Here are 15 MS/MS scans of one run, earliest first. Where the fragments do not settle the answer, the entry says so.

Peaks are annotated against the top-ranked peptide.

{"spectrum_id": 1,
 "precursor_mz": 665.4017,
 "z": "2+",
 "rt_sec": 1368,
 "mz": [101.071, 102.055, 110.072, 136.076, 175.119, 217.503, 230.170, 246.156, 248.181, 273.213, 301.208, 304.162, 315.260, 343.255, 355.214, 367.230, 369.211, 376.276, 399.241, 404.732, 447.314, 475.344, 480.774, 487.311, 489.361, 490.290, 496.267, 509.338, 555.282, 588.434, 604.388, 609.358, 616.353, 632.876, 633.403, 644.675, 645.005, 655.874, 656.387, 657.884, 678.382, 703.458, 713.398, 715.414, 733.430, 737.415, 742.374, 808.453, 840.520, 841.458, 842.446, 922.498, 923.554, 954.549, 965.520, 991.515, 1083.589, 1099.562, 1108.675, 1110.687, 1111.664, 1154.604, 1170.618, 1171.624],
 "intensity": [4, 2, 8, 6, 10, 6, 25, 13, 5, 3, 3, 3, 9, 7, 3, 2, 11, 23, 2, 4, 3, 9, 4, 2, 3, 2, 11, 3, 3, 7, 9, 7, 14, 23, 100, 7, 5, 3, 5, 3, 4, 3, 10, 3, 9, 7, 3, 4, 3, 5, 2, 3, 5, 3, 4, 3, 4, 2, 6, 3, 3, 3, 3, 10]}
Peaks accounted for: p-CH4SO²⁺ (633.403), whole tag (230.170), y1 (376.276), a1 (315.260), imm(H) (110.072), y3 (588.434), b1 (343.255), b5 (841.458), y6-CH4SO (923.554), b4-CH4SO (678.382), y5 (840.520), y4 (703.458), y2 (489.361), b4 (742.374), b2 (490.290)
Call: (+229.16)-IM(+15.99)HDVIK(+229.16)
Estimated confidence: high, 99%
Could also be: none
Modified residues: a TMT 6/10/11-plex tag on the N-terminus, oxidation on M2 and a TMT 6/10/11-plex tag on K7
Formula: C54[13C]8H106N12[15N]2O15S
Monoisotopic mass: 1328.7892 Da
Precursor error: -0.3 ppm
Another precursor seems to contribute: (+229.16)-GTVEPQLEAR/2 at m/z 664.87, with y1 (175.119), y2 (246.156), b3 (487.311), b4 (616.353), y6 (713.398), b7 (954.549), b8 (1083.589)

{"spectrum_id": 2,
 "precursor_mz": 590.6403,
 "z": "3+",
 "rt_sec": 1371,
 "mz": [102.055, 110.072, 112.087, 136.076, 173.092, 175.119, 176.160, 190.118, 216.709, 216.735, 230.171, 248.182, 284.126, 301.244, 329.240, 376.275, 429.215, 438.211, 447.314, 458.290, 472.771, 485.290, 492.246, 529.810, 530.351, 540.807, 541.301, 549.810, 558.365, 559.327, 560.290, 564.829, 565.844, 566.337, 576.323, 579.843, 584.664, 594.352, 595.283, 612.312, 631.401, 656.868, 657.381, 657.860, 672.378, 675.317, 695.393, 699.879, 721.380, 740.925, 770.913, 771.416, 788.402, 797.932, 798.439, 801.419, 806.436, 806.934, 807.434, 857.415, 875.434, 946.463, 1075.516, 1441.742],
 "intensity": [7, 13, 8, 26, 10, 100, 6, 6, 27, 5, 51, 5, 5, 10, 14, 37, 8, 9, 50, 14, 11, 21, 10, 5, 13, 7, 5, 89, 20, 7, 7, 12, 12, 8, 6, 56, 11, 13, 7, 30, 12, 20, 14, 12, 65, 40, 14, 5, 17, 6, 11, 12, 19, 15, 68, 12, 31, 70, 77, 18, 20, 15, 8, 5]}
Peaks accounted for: whole tag (230.171), y2 (447.314), b4 (675.317), y1 (376.275), y5-H2O (806.436), b6 (875.434), b5 (788.402), b6-H2O (857.415), b7 (946.463), y4 (695.393), y3 (594.352), y3-CH4SO (530.351), y4-CH4SO (631.401), b8 (1075.516), imm(E) (102.055), b3 (560.290)
Call: (+229.16)-NSEDLSAETM(+15.99)AK(+229.16)
Estimated confidence: high, 99%
Could also be: none
Modified residues: a TMT 6/10/11-plex tag on the N-terminus, oxidation on M10 and a TMT 6/10/11-plex tag on K12
Formula: C67[13C]8H126N16[15N]2O28S
Monoisotopic mass: 1768.8919 Da
Precursor error: +4.1 ppm

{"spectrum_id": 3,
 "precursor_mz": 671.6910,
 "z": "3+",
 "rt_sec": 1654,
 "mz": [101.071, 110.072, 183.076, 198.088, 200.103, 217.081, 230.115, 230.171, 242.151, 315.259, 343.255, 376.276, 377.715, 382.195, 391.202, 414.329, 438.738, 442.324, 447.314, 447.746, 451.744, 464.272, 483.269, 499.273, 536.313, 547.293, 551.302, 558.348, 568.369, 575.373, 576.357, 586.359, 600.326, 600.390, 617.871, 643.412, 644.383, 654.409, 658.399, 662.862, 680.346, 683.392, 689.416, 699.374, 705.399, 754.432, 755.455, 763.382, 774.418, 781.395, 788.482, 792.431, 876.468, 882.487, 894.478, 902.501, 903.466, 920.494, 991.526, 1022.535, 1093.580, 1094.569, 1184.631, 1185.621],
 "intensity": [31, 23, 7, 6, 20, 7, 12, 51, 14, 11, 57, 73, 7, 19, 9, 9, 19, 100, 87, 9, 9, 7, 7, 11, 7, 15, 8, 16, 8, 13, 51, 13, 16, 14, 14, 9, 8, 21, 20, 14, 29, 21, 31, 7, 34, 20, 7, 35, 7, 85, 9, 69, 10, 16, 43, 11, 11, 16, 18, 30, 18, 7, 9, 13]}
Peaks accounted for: y2 (447.314), b5 (781.395), y1 (376.276), y5 (792.431), y3 (576.357), whole tag (230.171), b6 (894.478), b5-H2O (763.382), y4 (705.399), imm(Q) (101.071), b7 (1022.535), b4 (680.346), int(QA) (200.103), y7 (991.526), b8 (1093.580), y3-H2O (558.348), y6 (920.494), int(LQ) (242.151), y6-NH3 (903.466), b6-H2O (876.468), y6-H2O²⁺ (451.744), b3 (551.302), int(SE) (217.081), b2 (464.272), y5-H2O (774.418)
Call: (+229.16)-YASETLQAQSEEAK(+229.16)
Estimated confidence: high, 99%
Could also be: none
Modified residues: a TMT 6/10/11-plex tag on the N-terminus and a TMT 6/10/11-plex tag on K14
Formula: C81[13C]8H143N19[15N]2O31
Monoisotopic mass: 2012.0468 Da
Precursor error: +2.2 ppm
Another precursor seems to contribute: (+229.16)-IPGADAQTQNVNQAK(+229.16)/3 at m/z 671.71, with b4 (568.369), y3 (575.373), b5 (683.392), y4 (689.416), b6 (754.432), y5 (788.482), b7 (882.487)

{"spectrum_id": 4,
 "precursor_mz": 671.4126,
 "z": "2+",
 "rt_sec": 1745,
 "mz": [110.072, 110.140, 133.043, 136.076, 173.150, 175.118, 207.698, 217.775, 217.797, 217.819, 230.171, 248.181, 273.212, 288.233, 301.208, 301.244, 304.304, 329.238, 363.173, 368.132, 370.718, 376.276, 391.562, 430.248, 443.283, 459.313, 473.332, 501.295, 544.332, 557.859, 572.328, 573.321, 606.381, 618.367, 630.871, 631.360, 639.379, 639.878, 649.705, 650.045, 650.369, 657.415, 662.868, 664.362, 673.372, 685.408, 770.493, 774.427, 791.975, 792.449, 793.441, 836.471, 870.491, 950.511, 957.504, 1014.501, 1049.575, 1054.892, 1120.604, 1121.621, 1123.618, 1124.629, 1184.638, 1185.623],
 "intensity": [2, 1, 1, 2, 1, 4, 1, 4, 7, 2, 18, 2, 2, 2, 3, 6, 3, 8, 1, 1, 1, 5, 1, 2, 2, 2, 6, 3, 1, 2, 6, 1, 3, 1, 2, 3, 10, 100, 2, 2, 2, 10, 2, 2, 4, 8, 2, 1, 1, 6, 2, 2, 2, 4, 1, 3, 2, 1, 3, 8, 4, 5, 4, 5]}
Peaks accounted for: whole tag (230.171), y4 (657.415), b5 (685.408), y2 (473.332), b4 (572.328), y1 (376.276), b3 (501.295), b1 (301.208), y5 (770.493), b2 (430.248), a1 (273.212), a4 (544.332)
Call: (+229.16)-AEAALPSPK(+229.16)
Estimated confidence: fairly high, 90%
Could also be: none
Modified residues: a TMT 6/10/11-plex tag on the N-terminus and a TMT 6/10/11-plex tag on K9
Formula: C55[13C]8H106N12[15N]2O17
Monoisotopic mass: 1340.8069 Da
Precursor error: +2.8 ppm

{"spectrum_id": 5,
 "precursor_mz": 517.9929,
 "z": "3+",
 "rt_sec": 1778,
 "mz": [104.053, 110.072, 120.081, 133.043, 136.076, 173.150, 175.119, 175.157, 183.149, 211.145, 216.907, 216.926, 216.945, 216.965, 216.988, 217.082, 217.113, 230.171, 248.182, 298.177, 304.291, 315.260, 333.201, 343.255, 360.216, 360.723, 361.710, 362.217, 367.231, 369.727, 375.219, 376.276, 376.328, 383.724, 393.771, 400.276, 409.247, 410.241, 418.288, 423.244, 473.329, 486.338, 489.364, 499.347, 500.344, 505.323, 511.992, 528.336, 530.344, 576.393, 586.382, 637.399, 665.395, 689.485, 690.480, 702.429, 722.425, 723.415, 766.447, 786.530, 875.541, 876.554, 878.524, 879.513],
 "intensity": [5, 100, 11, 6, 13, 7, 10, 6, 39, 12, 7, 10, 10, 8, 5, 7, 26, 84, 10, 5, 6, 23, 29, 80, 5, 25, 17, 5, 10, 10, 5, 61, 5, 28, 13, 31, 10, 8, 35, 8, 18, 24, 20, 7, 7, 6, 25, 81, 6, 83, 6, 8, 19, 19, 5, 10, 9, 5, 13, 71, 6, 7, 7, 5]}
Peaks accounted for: imm(H) (110.072), whole tag (230.171), y3 (576.393), b3 (528.336), y5 (786.530), y1 (376.276), int(PI-CO) (183.149), b2 (400.276), b4²⁺ (333.201), b5²⁺ (383.724), p-H2O³⁺ (511.992), y2 (489.364), b4 (665.395), b5 (766.447), y5²⁺ (393.771), int(PI) (211.145), a4 (637.399), b6-H2O²⁺ (423.244), a3 (500.344), int(PIS) (298.177)
Call: (+229.16)-GIQHTPISIK(+229.16)
Estimated confidence: high, 98%
Could also be: none
Modified residues: a TMT 6/10/11-plex tag on the N-terminus and a TMT 6/10/11-plex tag on K10
Formula: C65[13C]8H124N16[15N]2O18
Monoisotopic mass: 1550.9550 Da
Precursor error: +1.2 ppm

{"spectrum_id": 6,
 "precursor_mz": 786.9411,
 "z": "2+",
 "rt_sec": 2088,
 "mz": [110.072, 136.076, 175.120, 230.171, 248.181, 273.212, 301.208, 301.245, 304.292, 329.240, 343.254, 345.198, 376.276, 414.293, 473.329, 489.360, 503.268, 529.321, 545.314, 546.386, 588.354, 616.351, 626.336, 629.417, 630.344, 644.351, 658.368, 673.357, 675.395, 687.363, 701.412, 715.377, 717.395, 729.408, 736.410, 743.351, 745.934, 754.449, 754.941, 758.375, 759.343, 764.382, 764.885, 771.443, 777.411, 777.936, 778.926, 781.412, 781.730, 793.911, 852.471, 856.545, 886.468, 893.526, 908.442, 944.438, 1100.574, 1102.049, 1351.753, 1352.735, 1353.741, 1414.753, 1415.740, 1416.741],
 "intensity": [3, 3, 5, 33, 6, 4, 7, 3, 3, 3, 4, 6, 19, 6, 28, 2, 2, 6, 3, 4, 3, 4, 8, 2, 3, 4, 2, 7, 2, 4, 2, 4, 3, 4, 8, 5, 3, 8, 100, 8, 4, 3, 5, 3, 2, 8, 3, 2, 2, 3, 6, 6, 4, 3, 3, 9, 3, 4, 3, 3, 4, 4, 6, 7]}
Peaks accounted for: p-CH4SO²⁺ (754.941), whole tag (230.171), y1 (376.276), p-H2O²⁺ (777.936), b1 (345.198), y3 (546.386), b4 (616.351), b5 (717.395), imm(Y) (136.076), a4 (588.354), y6-CH4SO (893.526), b3 (503.268), y4-CH4SO (629.417), y2 (489.360)
Call: (+229.16)-DTGITYM(+15.99)GIK(+229.16)
Estimated confidence: fairly high, 90%
Could also be: none
Modified residues: a TMT 6/10/11-plex tag on the N-terminus, oxidation on M7 and a TMT 6/10/11-plex tag on K10
Formula: C64[13C]8H119N13[15N]2O21S
Monoisotopic mass: 1571.8635 Da
Precursor error: +2.7 ppm

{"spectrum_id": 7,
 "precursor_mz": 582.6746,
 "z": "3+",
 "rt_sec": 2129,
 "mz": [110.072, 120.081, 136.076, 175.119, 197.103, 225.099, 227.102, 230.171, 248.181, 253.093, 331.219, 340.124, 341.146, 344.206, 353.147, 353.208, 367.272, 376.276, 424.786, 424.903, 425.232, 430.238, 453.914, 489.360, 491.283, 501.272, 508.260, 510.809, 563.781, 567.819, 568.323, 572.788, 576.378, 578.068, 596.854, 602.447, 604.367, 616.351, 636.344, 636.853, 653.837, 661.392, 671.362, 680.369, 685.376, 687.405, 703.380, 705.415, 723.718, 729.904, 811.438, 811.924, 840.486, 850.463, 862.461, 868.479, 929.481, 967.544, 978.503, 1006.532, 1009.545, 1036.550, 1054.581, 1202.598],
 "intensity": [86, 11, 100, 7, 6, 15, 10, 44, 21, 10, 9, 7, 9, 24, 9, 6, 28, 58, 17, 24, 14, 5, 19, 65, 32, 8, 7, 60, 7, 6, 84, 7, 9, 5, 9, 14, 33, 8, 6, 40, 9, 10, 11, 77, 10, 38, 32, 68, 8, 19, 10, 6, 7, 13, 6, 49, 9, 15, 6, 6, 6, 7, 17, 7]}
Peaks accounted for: y2 (489.360), y1 (376.276), whole tag (230.171), b5 (703.380), y3 (602.447), b5-H2O (685.376), b7 (929.481), b1 (331.219), b4 (616.351)
Call: (+229.16)-TPSTSPENTLLK(+229.16)
Estimated confidence: fairly high, 90%
Could also be: none
Modified residues: a TMT 6/10/11-plex tag on the N-terminus and a TMT 6/10/11-plex tag on K12
Formula: C71[13C]8H134N16[15N]2O25
Monoisotopic mass: 1744.9977 Da
Precursor error: +2.5 ppm
Another precursor seems to contribute: (+229.16)-FNLTYVSHDGDDK(+229.16)K(+229.16)/4 at m/z 582.33, with b2 (491.283), b3 (604.367), b4 (705.415), b5 (868.479), b6 (967.544), b7 (1054.581)

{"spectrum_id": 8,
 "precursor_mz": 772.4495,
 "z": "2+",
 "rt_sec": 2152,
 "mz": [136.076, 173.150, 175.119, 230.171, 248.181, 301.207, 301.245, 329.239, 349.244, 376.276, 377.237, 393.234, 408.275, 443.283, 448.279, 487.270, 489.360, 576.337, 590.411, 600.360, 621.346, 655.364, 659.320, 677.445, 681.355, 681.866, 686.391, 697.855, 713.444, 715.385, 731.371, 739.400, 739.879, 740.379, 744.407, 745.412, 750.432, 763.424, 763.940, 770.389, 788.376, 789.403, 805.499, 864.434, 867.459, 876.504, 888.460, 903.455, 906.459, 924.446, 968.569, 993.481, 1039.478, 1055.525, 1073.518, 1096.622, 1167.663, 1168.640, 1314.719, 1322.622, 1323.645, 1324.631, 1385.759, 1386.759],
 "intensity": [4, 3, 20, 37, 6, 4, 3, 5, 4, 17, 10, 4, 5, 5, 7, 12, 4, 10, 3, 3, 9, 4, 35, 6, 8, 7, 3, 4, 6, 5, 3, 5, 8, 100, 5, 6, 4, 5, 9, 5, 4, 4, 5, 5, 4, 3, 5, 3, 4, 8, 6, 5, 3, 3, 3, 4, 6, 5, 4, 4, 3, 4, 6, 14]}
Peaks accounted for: whole tag (230.171), y1 (376.276), b1 (377.237), b3 (576.337), p-NH3²⁺ (763.940), b2 (448.279), y4 (677.445), y6 (968.569), y8 (1167.663), b8 (1168.640), b4 (739.400), y5 (805.499), imm(Y) (136.076), b5 (867.459), y2 (489.360), y7 (1096.622), a1 (349.244), b7 (1055.525), y3 (590.411)
Call: (+229.16)-FAQYQSTIK(+229.16)
Estimated confidence: high, 99%
Could also be: none
Modified residues: a TMT 6/10/11-plex tag on the N-terminus and a TMT 6/10/11-plex tag on K9
Formula: C66[13C]8H116N14[15N]2O19
Monoisotopic mass: 1542.8812 Da
Precursor error: +2.1 ppm

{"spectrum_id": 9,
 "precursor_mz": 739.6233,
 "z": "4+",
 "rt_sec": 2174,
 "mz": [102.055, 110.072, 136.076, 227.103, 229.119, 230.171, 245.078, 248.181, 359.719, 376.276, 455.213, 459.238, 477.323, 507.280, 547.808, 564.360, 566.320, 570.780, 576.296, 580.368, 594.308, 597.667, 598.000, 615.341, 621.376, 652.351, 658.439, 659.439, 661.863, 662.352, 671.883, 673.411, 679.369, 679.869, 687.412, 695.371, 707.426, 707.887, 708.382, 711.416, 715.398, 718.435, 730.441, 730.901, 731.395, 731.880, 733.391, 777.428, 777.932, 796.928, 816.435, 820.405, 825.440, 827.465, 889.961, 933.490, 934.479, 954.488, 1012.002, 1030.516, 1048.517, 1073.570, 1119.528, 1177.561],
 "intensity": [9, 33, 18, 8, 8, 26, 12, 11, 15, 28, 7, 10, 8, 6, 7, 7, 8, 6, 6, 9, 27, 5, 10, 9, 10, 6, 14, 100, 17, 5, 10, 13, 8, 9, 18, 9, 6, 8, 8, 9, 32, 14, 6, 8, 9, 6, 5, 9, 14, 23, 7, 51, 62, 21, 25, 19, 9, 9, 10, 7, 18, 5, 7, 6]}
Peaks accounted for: y13²⁺ (825.440), b5 (820.405), y11²⁺ (715.398), y1 (376.276), b3 (594.308), whole tag (230.171), y14²⁺ (889.961), y12²⁺ (796.928), b6 (933.490), imm(Y) (136.076), b7 (1048.517), y5²⁺ (359.719), y5 (718.435), int(DE) (245.078), y16²⁺ (1012.002), y10²⁺ (671.883), y4 (621.376), imm(E) (102.055), y9²⁺ (615.341), y15²⁺ (954.488), int(LD) (229.119), int(PE) (227.103), a3 (566.320), y2 (477.323), int(PELD) (455.213), b17²⁺ (1119.528), y13-H2O²⁺ (816.435), b7-H2O (1030.516), y3 (564.360), b8 (1177.561), b2 (507.280), b3-H2O (576.296), y8 (1073.570)
Call: (+229.16)-YNSPELDEEGYSIRPEEPGSTK(+229.16)
Estimated confidence: high, 99%
Could also be: none
Modified residues: a TMT 6/10/11-plex tag on the N-terminus and a TMT 6/10/11-plex tag on K22
Formula: C123[13C]8H201N29[15N]2O46
Monoisotopic mass: 2954.4551 Da
Precursor error: +3.0 ppm

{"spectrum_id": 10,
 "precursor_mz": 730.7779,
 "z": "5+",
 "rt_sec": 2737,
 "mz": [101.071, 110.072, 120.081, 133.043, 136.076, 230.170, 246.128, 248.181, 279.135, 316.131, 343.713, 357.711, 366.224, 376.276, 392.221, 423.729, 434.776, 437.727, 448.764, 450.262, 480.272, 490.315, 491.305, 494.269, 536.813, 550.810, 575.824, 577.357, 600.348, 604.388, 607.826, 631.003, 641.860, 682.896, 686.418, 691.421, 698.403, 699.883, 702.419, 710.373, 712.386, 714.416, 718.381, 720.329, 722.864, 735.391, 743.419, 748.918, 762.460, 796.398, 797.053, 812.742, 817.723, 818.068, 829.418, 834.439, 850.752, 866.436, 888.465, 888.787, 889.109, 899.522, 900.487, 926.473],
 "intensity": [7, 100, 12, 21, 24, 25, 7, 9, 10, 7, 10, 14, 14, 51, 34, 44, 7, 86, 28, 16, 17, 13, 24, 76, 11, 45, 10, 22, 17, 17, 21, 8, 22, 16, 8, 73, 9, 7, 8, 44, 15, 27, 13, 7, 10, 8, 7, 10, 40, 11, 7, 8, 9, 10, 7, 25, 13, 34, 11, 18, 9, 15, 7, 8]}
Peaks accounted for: imm(H) (110.072), b5²⁺ (437.727), b6²⁺ (494.269), y4 (691.421), y1 (376.276), b7²⁺ (550.810), y5 (762.460), y14²⁺ (866.436), b4 (714.416), y14-CH4SO²⁺ (834.439), whole tag (230.170), y2 (491.305), b3 (577.357), b9-H2O²⁺ (641.860), imm(C(cam)) (133.043), y9²⁺ (607.826), y3 (604.388), b8²⁺ (600.348), y6²⁺ (450.262), y6 (899.522), b4²⁺ (357.711), y21³⁺ (850.752), imm(F) (120.081), y9-CH4SO²⁺ (575.824), b10-H2O²⁺ (698.403), a4 (686.418), b19³⁺ (812.742), int(PAM(+15.99)) (316.131)
Call: (+229.16)-FLSHC(+57.02)LLVTLAC(+57.02)HHPGDFTPAM(+15.99)HASLDK(+229.16)
Estimated confidence: high, 99%
Could also be: none
Modified residues: a TMT 6/10/11-plex tag on the N-terminus, carbamidomethylation on C5, carbamidomethylation on C12, oxidation on M22 and a TMT 6/10/11-plex tag on K28
Formula: C157[13C]8H255N41[15N]2O44S3
Monoisotopic mass: 3648.8409 Da
Precursor error: +3.3 ppm

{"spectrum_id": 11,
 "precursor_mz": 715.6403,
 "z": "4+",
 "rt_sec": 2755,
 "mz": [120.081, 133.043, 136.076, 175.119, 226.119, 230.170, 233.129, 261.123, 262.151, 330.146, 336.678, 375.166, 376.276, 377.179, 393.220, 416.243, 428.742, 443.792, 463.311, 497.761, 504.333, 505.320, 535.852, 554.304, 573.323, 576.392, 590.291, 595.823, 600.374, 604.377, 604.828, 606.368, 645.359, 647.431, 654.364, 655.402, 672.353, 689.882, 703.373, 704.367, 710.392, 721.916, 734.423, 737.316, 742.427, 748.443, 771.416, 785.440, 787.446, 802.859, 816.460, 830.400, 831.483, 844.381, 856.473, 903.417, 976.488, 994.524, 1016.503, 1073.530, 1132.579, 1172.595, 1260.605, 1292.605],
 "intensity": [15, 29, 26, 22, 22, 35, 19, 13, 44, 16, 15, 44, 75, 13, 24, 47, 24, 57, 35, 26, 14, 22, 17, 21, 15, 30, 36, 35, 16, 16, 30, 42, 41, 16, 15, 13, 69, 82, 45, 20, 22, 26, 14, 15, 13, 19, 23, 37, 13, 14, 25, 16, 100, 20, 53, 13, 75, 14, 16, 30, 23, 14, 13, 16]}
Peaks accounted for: y5 (831.483), b11²⁺ (689.882), y1 (376.276), y5²⁺ (416.243), int(PYN) (375.166), y3 (606.368), b10-H2O²⁺ (645.359), whole tag (230.170), b9-H2O²⁺ (595.823), b9²⁺ (604.828), imm(Y) (136.076), b7²⁺ (497.761), b12²⁺ (771.416), y2 (505.320), b8²⁺ (554.304), b10²⁺ (654.364), y4 (734.423), b7 (994.524), b5 (742.427)
Call: (+229.16)-NLDAVHDITVAYPYNIPQTEK(+229.16)
Estimated confidence: high, 99%
Could also be: none
Modified residues: a TMT 6/10/11-plex tag on the N-terminus and a TMT 6/10/11-plex tag on K21
Formula: C124[13C]8H205N29[15N]2O39
Monoisotopic mass: 2858.5220 Da
Precursor error: +3.5 ppm

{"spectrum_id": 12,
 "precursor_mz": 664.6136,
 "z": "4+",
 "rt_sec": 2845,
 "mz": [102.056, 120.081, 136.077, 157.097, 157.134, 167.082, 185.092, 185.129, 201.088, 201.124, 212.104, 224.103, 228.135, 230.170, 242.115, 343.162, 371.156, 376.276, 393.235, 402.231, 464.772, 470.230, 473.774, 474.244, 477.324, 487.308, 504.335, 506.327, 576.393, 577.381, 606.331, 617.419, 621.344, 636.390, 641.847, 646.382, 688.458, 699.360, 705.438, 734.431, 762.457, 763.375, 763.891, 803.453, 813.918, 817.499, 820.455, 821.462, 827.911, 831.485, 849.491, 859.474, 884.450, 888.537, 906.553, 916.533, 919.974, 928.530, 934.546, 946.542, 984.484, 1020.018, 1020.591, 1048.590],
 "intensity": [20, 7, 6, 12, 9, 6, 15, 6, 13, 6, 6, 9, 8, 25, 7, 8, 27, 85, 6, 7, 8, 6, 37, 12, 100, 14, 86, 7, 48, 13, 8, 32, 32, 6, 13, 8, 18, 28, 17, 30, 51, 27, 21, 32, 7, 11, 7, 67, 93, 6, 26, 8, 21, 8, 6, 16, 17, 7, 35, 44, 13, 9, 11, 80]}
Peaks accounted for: b12²⁺ (827.911), y2 (504.335), y1 (376.276), y9-NH3²⁺ (621.344), y3 (617.419), b10²⁺ (699.360), whole tag (230.170), b13²⁺ (884.450), imm(E) (102.056), y4 (688.458), b14²⁺ (919.974), y2-NH3 (487.308), b9²⁺ (641.847), b15²⁺ (984.484), b2 (474.244), y5 (817.499), b16²⁺ (1020.018), b8²⁺ (606.331), y6 (888.537)
Call: (+229.16)-EDIRPEEIADQELAEAIQK(+229.16)
Estimated confidence: high, 99%
Could also be: none
Modified residues: a TMT 6/10/11-plex tag on the N-terminus and a TMT 6/10/11-plex tag on K19
Formula: C109[13C]8H193N27[15N]2O40
Monoisotopic mass: 2654.4169 Da
Precursor error: +3.2 ppm

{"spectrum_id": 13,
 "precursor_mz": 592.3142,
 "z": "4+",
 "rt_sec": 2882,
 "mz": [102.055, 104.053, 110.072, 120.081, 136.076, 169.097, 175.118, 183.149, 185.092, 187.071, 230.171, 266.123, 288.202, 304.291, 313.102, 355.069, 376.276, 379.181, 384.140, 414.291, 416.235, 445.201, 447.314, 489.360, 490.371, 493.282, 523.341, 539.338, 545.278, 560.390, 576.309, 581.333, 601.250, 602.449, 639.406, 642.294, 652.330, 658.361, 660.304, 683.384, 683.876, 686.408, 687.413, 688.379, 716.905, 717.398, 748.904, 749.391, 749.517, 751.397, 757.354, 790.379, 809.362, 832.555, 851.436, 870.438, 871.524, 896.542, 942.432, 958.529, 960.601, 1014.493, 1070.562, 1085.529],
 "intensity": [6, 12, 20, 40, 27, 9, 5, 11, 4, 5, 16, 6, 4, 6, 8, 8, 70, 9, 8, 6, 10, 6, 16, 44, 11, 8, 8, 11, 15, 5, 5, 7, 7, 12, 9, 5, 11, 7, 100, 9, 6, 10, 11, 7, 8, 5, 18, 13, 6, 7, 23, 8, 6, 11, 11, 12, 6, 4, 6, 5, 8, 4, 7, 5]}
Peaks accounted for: b4 (660.304), y1 (376.276), y2 (489.360), imm(F) (120.081), b5 (757.354), imm(H) (110.072), y10²⁺ (748.904), whole tag (230.171), b3 (545.278), y3 (602.449), imm(M) (104.053), b6 (870.438), y5-CH4SO (832.555), b2 (416.235), y9²⁺ (683.384), y10-CH4SO²⁺ (716.905), y7²⁺ (581.333), imm(E) (102.055), b12²⁺ (809.362), y4 (749.517), int(HQ) (266.123), b4-H2O (642.294), y5 (896.542)
Call: (+229.16)-ADEDPIMGFHQM(+15.99)FLLK(+229.16)
Estimated confidence: high, 99%
Could also be: none
Modified residues: a TMT 6/10/11-plex tag on the N-terminus, oxidation on M12 and a TMT 6/10/11-plex tag on K16
Formula: C102[13C]8H170N22[15N]2O29S2
Monoisotopic mass: 2365.2216 Da
Precursor error: +2.6 ppm

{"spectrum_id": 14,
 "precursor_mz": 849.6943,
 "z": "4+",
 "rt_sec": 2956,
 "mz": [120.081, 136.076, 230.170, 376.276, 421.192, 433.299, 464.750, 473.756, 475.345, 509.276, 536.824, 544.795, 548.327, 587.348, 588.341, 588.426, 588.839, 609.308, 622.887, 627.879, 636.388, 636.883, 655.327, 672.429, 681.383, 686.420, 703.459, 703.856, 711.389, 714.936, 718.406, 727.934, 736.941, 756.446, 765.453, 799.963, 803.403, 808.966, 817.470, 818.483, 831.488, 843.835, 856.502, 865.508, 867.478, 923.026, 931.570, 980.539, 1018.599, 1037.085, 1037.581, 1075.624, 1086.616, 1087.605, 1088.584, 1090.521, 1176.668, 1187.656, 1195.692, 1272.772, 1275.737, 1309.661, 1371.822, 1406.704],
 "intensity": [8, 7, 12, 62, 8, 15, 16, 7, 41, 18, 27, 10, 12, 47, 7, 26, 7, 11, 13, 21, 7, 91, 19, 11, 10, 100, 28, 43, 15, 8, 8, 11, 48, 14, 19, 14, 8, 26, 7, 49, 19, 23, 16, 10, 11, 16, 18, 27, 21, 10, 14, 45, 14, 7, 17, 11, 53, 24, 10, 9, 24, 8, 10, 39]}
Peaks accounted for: y13²⁺ (703.856), y13 (1406.704), b11 (1187.656), y12²⁺ (655.327), b10 (1088.584), whole tag (230.170), imm(F) (120.081), y12 (1309.661), b7 (817.470)
Call: (+229.16)-VLGGSSSEAAVPSVC(+57.02)FLVPPPNQEAQEAVAR
Estimated confidence: low, 60%
Could also be: none
Another precursor seems to contribute: (+229.16)-K(+229.16)ENIETVVTGSLDDLVK(+229.16)/3 at m/z 849.84, with y1 (376.276), y2 (475.345), y4 (703.459), y5 (818.483), y6 (931.570), y7 (1018.599), y8 (1075.624), y9 (1176.668), y10 (1275.737)

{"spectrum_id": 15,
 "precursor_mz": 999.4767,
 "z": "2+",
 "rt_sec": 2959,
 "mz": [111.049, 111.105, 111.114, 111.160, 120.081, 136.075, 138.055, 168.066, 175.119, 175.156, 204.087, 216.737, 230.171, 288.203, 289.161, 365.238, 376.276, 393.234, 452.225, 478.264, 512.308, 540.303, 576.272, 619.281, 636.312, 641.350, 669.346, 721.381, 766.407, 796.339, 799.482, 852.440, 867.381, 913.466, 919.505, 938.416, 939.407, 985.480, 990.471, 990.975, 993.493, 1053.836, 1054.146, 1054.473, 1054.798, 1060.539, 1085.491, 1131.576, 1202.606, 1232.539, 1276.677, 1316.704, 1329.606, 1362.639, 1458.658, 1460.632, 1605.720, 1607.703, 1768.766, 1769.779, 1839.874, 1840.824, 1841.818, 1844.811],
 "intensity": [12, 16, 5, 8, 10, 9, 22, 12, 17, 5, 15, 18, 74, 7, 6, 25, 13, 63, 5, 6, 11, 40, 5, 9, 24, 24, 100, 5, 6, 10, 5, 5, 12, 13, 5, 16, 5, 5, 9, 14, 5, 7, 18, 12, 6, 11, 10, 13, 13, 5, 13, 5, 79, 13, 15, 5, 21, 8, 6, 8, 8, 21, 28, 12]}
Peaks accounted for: b3 (669.346), y12 (1329.606), whole tag (230.171), b1 (393.234), b2 (540.303), a1 (365.238), y6 (636.312), a3 (641.350), y14 (1605.720), y1 (175.119), y9 (938.416), y13 (1458.658), p-NH3²⁺ (990.975), b5 (913.466), b7 (1131.576), b8 (1202.606), b9 (1362.639), y8 (867.381), a2 (512.308), b6 (1060.539), y10 (1085.491), imm(F) (120.081), y7 (796.339), p-H2O²⁺ (990.471), y6-NH3 (619.281), imm(Y) (136.075), y3 (289.161), b4 (766.407), y11 (1232.539), y4 (452.225)
Call: (+229.16)-YFEPFFAAC(+57.02)PSYGGR
Estimated confidence: high, 99%
Could also be: none
Modified residues: a TMT 6/10/11-plex tag on the N-terminus and carbamidomethylation on C9
Formula: C92[13C]4H129N20[15N]O24S
Monoisotopic mass: 1996.9345 Da
Precursor error: +2.2 ppm

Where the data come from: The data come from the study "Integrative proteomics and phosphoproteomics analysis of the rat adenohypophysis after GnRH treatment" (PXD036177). The biological material was derived from Rattus norvegicus. The sample: material: adenohypophysis; multiplexed conditions: negative control and GnRH (gonadorelin) treated. The proteins had been digested by trypsin. Mass spectrometer: Q Exactive HF. Fragmentation method: HCD.